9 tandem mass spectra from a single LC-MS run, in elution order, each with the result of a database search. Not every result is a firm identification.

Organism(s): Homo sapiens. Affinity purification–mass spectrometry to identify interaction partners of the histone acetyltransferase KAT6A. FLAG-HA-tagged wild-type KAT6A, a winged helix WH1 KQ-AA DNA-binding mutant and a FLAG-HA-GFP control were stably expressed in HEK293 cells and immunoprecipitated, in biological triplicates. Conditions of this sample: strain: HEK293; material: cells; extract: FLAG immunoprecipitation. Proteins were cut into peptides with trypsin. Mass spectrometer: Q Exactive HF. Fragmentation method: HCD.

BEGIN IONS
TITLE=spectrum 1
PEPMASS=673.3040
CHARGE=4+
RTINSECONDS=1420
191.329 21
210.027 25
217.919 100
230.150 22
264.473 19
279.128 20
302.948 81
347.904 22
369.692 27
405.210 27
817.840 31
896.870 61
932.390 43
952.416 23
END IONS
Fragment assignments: 405.21 (y3 +TER), 817.84 (y15 2+), 896.87 (y17 2+ +SA), 932.39 (y18 2+ +A), 230.15 (b2 +TK), 369.69 (b8-H2O 2+)
Shortlist:
  TKSPPASSAASADQHSQSGSSSDNTER 60%
Neutral mass: 2689.187 Da

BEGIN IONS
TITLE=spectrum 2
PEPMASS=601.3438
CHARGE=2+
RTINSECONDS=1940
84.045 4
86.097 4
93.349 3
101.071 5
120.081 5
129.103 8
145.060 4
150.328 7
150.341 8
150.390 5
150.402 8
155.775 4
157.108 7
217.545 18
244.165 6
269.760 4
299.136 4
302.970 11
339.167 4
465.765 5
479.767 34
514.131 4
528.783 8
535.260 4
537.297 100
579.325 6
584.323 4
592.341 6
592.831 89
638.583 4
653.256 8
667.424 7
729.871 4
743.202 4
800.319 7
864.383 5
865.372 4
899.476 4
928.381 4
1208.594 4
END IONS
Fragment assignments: 244.17 (y2 +PK), 667.42 (y6), 535.26 (b4), 479.77 (b8 2+), 129.10 (y1-H2O), 592.34 (p-H2O 2+), 592.83 (p-NH3 2+), 86.10 (imm(L/I))
Shortlist:
  RYTNPIGRPK 60%
Neutral mass: 1200.673 Da

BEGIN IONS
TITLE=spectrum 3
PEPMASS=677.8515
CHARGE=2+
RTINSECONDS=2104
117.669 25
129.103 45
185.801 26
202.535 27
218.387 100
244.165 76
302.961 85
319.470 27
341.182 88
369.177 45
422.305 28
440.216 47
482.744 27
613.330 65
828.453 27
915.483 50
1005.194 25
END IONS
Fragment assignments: 244.17 (y2 +PK), 613.33 (y6), 828.45 (y8 +SK), 915.48 (y9 +S), 369.18 (b4), 440.22 (b5 +A), 129.10 (y1-H2O), 341.18 (y3-NH3)
Shortlist:
  (pyro)-QGSLASSKPASNPK 90%
Calculated monoisotopic mass: 1353.6888 Da
Taxon: Homo sapiens
Neutral mass: 1353.688 Da

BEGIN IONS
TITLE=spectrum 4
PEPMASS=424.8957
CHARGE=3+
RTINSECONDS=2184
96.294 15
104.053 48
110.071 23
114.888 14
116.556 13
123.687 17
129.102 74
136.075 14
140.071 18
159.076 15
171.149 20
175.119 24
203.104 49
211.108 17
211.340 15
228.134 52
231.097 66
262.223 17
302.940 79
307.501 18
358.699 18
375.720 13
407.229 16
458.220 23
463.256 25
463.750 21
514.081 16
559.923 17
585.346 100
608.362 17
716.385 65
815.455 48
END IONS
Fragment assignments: 585.35 (y6), 716.39 (y7 +M), 358.70 (y7 2+), 815.46 (y8 +V), 231.10 (b2 +TE), 458.22 (b4 +VQ), 129.10 (y1-H2O), 463.75 (y9-NH3 2+), 203.10 (a2), 228.13 (internal-VQ), 104.05 (imm(M))
Shortlist:
  TEVQVMGGARPK 90%
Calculated monoisotopic mass: 1271.6656 Da
Taxon: Homo sapiens
Neutral mass: 1271.665 Da

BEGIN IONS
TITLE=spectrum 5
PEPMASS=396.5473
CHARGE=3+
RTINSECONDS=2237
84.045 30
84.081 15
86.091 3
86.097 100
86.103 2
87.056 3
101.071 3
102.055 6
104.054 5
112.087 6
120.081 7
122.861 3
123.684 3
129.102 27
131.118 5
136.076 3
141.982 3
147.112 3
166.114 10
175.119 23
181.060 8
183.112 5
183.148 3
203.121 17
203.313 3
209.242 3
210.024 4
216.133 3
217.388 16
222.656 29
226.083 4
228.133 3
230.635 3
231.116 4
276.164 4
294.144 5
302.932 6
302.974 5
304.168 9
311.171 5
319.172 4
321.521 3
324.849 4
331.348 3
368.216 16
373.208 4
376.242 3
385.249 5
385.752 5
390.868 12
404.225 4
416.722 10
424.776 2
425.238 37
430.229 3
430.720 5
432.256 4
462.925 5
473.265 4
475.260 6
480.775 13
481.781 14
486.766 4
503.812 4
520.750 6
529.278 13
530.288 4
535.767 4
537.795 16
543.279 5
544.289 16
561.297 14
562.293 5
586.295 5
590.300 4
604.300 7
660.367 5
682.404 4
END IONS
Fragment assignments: 175.12 (y1 +R), 166.11 (y2 2+ +R), 230.64 (y3 2+ +E), 304.17 (y4 2+ +F), 368.22 (y5 2+ +K), 425.24 (y6 2+ +N), 481.78 (y7 2+ +I), 321.52 (y7 3+), 226.08 (b2 +(pyro)-QN), 590.30 (y4-NH3), 416.72 (y6-NH3 2+), 473.27 (y7-NH3 2+), 530.29 (y8-NH3 2+), 84.05 (a1), 311.17 (a3), 390.87 (p-NH3 3+), 228.13 (internal-NI), 84.08 (imm(K-NH3)), 86.10 (imm(L/I)), 87.06 (imm(N)), 101.07 (imm(Q)), 102.06 (imm(E)), 112.09 (imm(R-NH3)), 120.08 (imm(F))
Shortlist:
  (pyro)-QNINKFERR 99%
Calculated monoisotopic mass: 1186.6207 Da
Taxon: Homo sapiens
Neutral mass: 1186.620 Da

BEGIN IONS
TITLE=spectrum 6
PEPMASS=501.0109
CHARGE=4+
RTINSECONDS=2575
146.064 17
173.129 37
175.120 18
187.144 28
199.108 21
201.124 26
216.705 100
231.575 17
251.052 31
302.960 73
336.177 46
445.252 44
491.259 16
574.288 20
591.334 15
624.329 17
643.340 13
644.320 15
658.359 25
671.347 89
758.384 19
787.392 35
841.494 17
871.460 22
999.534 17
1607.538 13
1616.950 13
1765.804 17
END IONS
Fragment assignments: 175.12 (y1 +R), 445.25 (y4 +AQA), 574.29 (y5 +E), 671.35 (y6 +P), 336.18 (y6 2+), 758.38 (y7 +S), 871.46 (y8 +L), 999.53 (y9 +Q), 491.26 (y9-H2O 2+)
Shortlist:
  MSLQEREKQLSPEAQAR 90%
Calculated monoisotopic mass: 2000.0109 Da
Taxon: Homo sapiens
Neutral mass: 2000.014 Da

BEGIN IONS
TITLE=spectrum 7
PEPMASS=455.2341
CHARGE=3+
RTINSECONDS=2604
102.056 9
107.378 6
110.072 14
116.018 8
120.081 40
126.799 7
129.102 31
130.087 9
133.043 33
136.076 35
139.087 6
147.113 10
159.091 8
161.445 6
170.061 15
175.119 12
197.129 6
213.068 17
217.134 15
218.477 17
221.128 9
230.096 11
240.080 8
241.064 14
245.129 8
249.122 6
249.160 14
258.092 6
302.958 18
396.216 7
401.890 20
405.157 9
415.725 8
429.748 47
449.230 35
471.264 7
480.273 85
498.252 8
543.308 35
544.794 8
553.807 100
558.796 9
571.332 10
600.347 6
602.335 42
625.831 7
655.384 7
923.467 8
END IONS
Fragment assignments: 175.12 (y1 +R), 429.75 (y8 2+), 480.27 (y9 2+ +T), 553.81 (y10 2+ +F), 602.34 (y11 2+ +P), 401.89 (y11 3+), 258.09 (b2 +C(cam)P), 405.16 (b3 +F), 571.33 (y5-NH3), 471.26 (y9-H2O 2+), 544.79 (y10-H2O 2+), 240.08 (b2-H2O), 133.04 (a1), 230.10 (a2), 449.23 (p-H2O 3+), 217.13 (internal-PF-CO), 221.13 (internal-FT-CO), 245.13 (internal-PF), 249.12 (internal-FT), 120.08 (imm(F))
Shortlist:
  C(cam)PFTGNVSIRGR 90%
Calculated monoisotopic mass: 1362.6827 Da
Taxon: Homo sapiens
Neutral mass: 1362.680 Da

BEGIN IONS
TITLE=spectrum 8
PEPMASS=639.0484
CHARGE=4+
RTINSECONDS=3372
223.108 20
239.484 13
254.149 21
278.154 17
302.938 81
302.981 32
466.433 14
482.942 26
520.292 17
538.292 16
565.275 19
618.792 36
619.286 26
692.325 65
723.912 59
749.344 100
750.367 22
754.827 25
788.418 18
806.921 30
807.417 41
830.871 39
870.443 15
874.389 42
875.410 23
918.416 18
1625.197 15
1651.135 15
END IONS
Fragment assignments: 278.15 (y2 +MK), 618.79 (y10 2+), 692.33 (y11 2+ +F), 749.34 (y12 2+ +N), 830.87 (y13 2+ +Y), 874.39 (y14 2+ +S), 538.29 (b5-H2O), 875.41 (b8-H2O)
Shortlist:
  EAVKQYSSYNFFRPDNEEAMK 90%
Calculated monoisotopic mass: 2552.1642 Da
Taxon: Homo sapiens
Neutral mass: 2552.164 Da

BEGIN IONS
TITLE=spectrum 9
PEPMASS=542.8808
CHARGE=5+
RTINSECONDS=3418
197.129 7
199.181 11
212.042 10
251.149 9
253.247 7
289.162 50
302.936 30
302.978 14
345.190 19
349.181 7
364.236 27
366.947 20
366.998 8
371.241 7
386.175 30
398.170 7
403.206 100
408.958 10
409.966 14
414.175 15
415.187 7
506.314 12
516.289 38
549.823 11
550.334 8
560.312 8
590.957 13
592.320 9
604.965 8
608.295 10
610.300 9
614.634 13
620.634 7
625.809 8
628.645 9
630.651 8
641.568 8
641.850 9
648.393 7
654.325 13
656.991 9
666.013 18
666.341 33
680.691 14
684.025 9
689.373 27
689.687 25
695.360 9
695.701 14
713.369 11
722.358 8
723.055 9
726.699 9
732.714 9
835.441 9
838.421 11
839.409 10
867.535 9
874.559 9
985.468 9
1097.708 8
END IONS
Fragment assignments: 289.16 (y3 +GGR), 403.21 (y4 +N), 516.29 (y5 +L), 364.24 (b3 +LLH), 874.56 (b8), 506.31 (b9 2+ +H), 549.82 (b10 2+ +S), 835.44 (b15 2+), 666.01 (b19 3+), 689.69 (b20 3+ +A), 386.18 (y4-NH3), 199.18 (a2), 398.17 (internal-PGDGA)
Shortlist:
  LLHINLGIHSPSSYHPGDGAQLNGGR 90%
Calculated monoisotopic mass: 2709.3735 Da
Taxon: Homo sapiens
Neutral mass: 2709.368 Da